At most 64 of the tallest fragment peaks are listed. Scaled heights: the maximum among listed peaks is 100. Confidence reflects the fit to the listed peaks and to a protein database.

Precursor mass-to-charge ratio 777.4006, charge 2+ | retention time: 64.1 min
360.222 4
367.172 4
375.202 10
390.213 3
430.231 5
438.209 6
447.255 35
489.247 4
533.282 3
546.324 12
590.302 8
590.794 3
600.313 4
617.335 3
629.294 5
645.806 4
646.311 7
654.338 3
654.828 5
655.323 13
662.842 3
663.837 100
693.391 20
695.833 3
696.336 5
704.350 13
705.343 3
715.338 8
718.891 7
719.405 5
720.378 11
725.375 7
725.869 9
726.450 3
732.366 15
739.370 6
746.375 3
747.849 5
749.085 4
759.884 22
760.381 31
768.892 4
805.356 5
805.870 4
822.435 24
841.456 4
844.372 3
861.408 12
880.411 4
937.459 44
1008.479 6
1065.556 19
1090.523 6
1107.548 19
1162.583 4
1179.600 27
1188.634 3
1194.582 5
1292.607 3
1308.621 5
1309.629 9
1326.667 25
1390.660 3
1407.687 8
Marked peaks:
- y3, 360.222
- y4, 447.255
- y5, 546.324
- y6, 693.391
- y7, 822.435
- y8, 937.459
- y9, 1065.556
- y9^2, 533.282
- y10, 1179.600
- y10^2, 590.302
- y11, 1326.667
- y11^2, 663.837
- y12^2, 720.378
- b3, 375.202
- b4, 489.247
- b5, 617.335
- b6, 732.366
- b7, 861.408
- b8, 1008.479
- b9, 1107.548
- b10, 1194.582
- b11, 1308.621
- b12, 1407.687
- b12^2, 704.350
- y4-NH3, 430.231
- y10-NH3, 1162.583
- y11-NH3, 1309.629
- y11-H2O^2, 654.828
- y11-NH3^2, 655.323
- b5-NH3, 600.313
- b6-NH3, 715.338
- b9-NH3, 1090.523
- b11-H2O^2, 645.806
- b12-NH3, 1390.660
- b12-NH3^2, 695.833
- precursor-NH3^2, 768.892
- int(FNK), 390.213
- b12-NH3^2 iso1, 696.336
Possible peptides:
* NIFNKDEFVSNVK, 99%
Mods: none; Elemental formula: C70H108N18O22; Error: -1.2 ppm; Backbone bonds with an ion: 12 of 12; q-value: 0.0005; Neutral mass: 1552.787 Da; Residues the ladder does not order: none

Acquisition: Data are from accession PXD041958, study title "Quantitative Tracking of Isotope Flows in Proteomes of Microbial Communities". Sample details: organism: acid mine drainage microbial community; material: biofilm; time: time point 0; setting: laboratory bioreactor, 40 °C, aerobic. Protein digestion was performed with trypsin. Recorded with CID fragmentation (instrument: LTQ Orbitrap Velos).